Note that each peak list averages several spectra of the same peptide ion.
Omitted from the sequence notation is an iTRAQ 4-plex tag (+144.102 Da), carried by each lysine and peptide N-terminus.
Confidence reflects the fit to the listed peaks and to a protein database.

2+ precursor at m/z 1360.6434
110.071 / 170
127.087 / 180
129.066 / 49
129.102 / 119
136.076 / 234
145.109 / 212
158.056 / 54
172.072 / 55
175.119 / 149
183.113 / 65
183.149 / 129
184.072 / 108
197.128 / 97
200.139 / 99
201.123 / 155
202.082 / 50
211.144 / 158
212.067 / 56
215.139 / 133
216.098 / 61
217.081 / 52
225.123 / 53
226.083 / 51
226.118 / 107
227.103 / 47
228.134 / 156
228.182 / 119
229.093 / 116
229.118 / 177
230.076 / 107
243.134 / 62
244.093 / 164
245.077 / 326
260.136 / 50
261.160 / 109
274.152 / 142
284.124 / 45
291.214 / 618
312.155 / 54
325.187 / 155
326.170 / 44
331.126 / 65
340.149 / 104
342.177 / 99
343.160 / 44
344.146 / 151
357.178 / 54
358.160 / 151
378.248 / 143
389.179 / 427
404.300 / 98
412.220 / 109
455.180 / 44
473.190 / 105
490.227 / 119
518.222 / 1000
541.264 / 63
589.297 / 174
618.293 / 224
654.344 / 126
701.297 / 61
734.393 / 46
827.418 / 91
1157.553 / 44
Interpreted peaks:
145.109	tag ion
229.118	y2-H2O
274.152	b1
325.187	internal PIN
326.170	internal EVP
331.126	internal NSE
344.146	internal DEV
357.178	y3-H2O
358.160	y3-NH3
389.179	b2
412.220	internal PINS
473.190	y4-NH3
490.227	y4
518.222	b3
541.264	internal PINSE
654.344	internal PINSEL
701.297	y6-NH3
827.418	b6
1157.553	b9
What it could be:
1. EDEVPINSELFIDELDDLDQLD | 0.90
Modifications: only the fixed ones
Molecular formula: C115[13C]3H182N25[15N]O47
Calculated mass: 2719.2722 Da
Matched intensity: 38%

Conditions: Taxon: Plasmodium falciparum. Fragmentation method: HCD.